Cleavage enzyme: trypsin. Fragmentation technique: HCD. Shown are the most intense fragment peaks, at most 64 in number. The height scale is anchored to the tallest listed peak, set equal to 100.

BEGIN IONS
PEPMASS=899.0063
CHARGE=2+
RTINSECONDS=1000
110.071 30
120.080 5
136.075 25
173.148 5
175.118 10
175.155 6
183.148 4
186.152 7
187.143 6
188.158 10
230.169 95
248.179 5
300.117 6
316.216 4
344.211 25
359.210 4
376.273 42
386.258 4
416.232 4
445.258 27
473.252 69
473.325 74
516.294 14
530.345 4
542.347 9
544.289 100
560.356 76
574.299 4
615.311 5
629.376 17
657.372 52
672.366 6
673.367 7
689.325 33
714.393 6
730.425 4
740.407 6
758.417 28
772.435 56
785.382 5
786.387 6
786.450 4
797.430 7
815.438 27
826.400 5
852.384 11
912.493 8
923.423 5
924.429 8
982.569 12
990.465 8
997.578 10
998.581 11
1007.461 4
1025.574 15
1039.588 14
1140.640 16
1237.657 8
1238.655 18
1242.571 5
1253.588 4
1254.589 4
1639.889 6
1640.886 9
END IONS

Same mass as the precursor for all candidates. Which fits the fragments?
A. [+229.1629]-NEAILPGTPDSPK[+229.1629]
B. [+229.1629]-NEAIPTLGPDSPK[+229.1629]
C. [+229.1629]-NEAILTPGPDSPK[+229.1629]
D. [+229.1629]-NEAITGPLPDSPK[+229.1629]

D
b and y ions matched in the spectrum: 11 for A, 11 for B, 11 for C and 16 for D.

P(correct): 0.99
Fragment ions: [(230.169, "cleaved tag"), (300.117, "internal PDS"), (316.216, "a1"), (344.211, "b1"), (376.273, "y1"), (445.258, "a2"), (473.252, "b2"), (473.325, "y2"), (516.294, "a3"), (542.347, "y3-H2O"), (544.289, "b3"), (560.356, "y3"), (629.376, "a4"), (657.372, "b4"), (730.425, "a5"), (740.407, "b5-H2O"), (758.417, "b5"), (772.435, "y5"), (797.430, "b6-H2O"), (815.438, "b6"), (912.493, "b7"), (982.569, "y7"), (997.578, "a8"), (998.581, "a8+i"), (1025.574, "b8"), (1039.588, "y8"), (1140.640, "y9"), (1237.657, "b10")]